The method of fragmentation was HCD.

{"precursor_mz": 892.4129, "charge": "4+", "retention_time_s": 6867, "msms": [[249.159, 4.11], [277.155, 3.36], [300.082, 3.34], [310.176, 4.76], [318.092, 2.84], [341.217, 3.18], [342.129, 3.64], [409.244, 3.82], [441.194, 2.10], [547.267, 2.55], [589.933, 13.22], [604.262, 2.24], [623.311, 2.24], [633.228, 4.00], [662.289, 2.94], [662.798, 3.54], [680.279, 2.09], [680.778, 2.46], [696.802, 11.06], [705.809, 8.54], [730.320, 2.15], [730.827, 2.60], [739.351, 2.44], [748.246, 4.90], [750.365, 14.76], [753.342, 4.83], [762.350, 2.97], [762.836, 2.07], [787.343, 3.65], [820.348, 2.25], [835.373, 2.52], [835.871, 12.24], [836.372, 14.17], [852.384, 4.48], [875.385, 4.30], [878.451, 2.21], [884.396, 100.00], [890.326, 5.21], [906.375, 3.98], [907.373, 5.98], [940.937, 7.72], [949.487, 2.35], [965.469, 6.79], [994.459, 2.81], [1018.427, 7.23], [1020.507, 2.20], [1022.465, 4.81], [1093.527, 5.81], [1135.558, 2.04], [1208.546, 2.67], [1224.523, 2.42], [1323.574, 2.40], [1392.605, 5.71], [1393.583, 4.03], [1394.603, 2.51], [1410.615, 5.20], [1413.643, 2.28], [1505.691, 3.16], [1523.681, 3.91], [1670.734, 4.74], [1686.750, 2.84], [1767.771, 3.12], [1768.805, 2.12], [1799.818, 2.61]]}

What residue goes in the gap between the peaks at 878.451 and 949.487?
The residue matching the gap of 71.036 is alanine (A), residue mass 71.037.

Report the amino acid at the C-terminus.
Lysine, symbol K.

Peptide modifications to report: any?
Yes, the peptide bears carbamidomethylation on C19.

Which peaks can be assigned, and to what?
  310.18 y2+ +YK
  409.24 y3+ +V
  750.37 y6+ +PED
  878.45 y7+ +K
  949.49 y8+ +A
  1135.56 y10+ +DA
  1413.64 y12+ +YD
  787.34 y13++ +C[+57.0215]
  1670.73 y14+ +P
  835.87 y14++
  1767.77 y15+ +P
  884.40 y15++
  589.93 y15+++
  940.94 y16++ +L
  1022.47 y17++ +Y
  623.31 b6+
  852.38 b8+ +ND
  965.47 b9+ +L
  1093.53 b10+ +Q
  547.27 b10++
  1208.55 b11+ +D
  1323.57 b12+ +D
  662.29 b12++
  1410.62 b13+ +S
  705.81 b13++
  1523.68 b14+ +L
  762.35 b14++
  1686.75 b15+ +Y
  1799.82 b16+ +L
  875.39 y15-H2O++
  1392.61 b13-H2O+
  1393.58 b13-NH3+
  696.80 b13-H2O++
  1505.69 b14-H2O+
  753.34 b14-H2O++
  249.16 internal LY-CO
  277.16 internal LY
  300.08 internal DDS-H2O
  318.09 internal DDS
  342.13 internal PED
  441.19 internal PEDV
  604.26 internal PEDVY
  633.23 internal PPC[+57.0215]YD
  836.37 y14++ M+1

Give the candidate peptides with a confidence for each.
VSDAIHNDLQDDSLYLPPC[+57.0215]YDDAAKPEDVYK (very high, 99%)

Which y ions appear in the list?
y2, y3, y6, y7, y8, y10, y12, y13, y14, y15, y16 and y17.